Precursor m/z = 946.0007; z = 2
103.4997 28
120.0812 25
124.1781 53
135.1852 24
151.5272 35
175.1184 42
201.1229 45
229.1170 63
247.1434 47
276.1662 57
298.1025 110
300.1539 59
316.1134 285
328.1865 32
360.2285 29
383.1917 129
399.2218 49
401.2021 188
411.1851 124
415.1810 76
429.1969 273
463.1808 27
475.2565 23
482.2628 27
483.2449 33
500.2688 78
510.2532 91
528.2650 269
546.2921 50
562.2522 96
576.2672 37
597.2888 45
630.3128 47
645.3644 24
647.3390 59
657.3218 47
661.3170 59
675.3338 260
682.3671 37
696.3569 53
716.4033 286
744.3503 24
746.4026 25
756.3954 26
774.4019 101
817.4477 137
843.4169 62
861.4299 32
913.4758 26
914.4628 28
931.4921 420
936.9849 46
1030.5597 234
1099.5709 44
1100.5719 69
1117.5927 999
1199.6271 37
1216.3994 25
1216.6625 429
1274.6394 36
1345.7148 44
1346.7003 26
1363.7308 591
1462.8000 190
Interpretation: EADIVFVSVNTPTK[GG]TR
Confidence in the match: 99%
Modified residues: a diglycine remnant of ubiquitin on K14; Elemental formula: C82H135N23O28; Calculated mass: 1889.9847 Da; Share of listed intensity explained: 86%; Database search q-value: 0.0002
Identified fragments: 120.0812 (immonium F); 175.1184 (y1); 201.1229 (int DI-CO); 229.1170 (int DI); 247.1434 (int VF); 276.1662 (y2); 298.1025 (b3-H2O); 300.1539 (int ADI); 316.1134 (b3); 328.1865 (int DIV); 360.2285 (int IVF); 399.2218 (int ADIV); 401.2021 (a4); 411.1851 (b4-H2O); 429.1969 (b4); 475.2565 (int DIVF); 500.2688 (a5); 510.2532 (b5-H2O); 528.2650 (b5); 647.3390 (a6); 657.3218 (b6-H2O); 675.3338 (b6); 682.3671 (y11++); 716.4033 (y5); 746.4026 (a7); 756.3954 (b7-H2O); 774.4019 (b7); 817.4477 (y6); 843.4169 (b8-H2O); 861.4299 (b8); 913.4758 (y7-H2O); 914.4628 (y7-NH3); 931.4921 (y7); 936.9849 (parent-H2O++); 1030.5597 (y8); 1100.5719 (y9-NH3); 1117.5927 (y9); 1199.6271 (y10-NH3); 1216.6625 (y10); 1345.7148 (y11-H2O); 1346.7003 (y11-NH3); 1363.7308 (y11); 1462.8000 (y12)

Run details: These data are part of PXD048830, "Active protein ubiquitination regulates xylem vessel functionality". Sampled organism(s): Arabidopsis thaliana. Experimental condition: material: seedling; treatment: dexamethasone (DEX); dose: 10 uM; time: 6 h; medium: Murashige and Skoog medium; extract: ubiquitin remnant (K-ε-GG) peptide immunoprecipitation. The protease used was trypsin. Setup: Q Exactive Plus, HCD.